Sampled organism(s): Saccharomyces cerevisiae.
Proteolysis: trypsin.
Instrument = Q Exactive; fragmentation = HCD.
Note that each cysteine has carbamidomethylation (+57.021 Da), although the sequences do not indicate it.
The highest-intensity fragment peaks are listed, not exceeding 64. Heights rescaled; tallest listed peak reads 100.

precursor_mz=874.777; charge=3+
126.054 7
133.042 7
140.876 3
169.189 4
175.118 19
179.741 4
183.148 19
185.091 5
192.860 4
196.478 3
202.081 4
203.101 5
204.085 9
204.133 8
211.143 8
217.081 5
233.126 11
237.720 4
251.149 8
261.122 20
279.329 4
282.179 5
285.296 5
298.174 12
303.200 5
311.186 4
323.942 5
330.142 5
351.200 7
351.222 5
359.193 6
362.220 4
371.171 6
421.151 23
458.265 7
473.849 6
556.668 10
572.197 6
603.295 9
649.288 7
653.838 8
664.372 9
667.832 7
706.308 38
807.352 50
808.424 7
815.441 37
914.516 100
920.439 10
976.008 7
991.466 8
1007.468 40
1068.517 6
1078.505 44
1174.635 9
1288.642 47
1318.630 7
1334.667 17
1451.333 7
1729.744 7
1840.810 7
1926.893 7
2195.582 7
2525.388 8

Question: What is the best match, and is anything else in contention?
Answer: IHQSHLVVPYCPIASITGTGSNDR
How sure: almost certain, 99%
Also possible: none in contention

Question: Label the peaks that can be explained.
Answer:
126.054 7 ?
133.042 7 immonium C(cam)
140.876 3 ?
169.189 4 ?
175.118 19 y1
179.741 4 ?
183.148 19 int(PI-CO)
185.091 5 ?
192.860 4 ?
196.478 3 ?
202.081 4 int(SN)
203.101 5 ?
204.085 9 ?
204.133 8 ?
211.143 8 int(PI)
217.081 5 ?
233.126 11 int(PY-CO)
237.720 4 ?
251.149 8 b2
261.122 20 int(PY)
279.329 4 ?
282.179 5 int(PIA)
285.296 5 ?
298.174 12 ?
303.200 5 ?
311.186 4 ?
323.942 5 ?
330.142 5 ?
351.200 7 ?
351.222 5 ?
359.193 6 int(SITG)
362.220 4 ?
371.171 6 int(CPI)
421.151 23 int(PYC)
458.265 7 ?
473.849 6 ?
556.668 10 ?
572.197 6 ?
603.295 9 b5
649.288 7 y6
653.838 8 ?
664.372 9 ?
667.832 7 b11++
706.308 38 y7
807.352 50 y8
808.424 7 b14++
815.441 37 b7
914.516 100 b8
920.439 10 y9
976.008 7 ?
991.466 8 ?
1007.468 40 y10
1068.517 6 ?
1078.505 44 y11
1174.635 9 b10
1288.642 47 y13
1318.630 7 ?
1334.667 17 b11
1451.333 7 ?
1729.744 7 ?
1840.810 7 ?
1926.893 7 ?
2195.582 7 ?
2525.388 8 ?

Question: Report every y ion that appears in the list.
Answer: y1, y6, y7, y8, y9, y10, y11 and y13.

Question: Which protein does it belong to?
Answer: Nucleoporin POM152 (POM152, P39685), residues 368 to 391.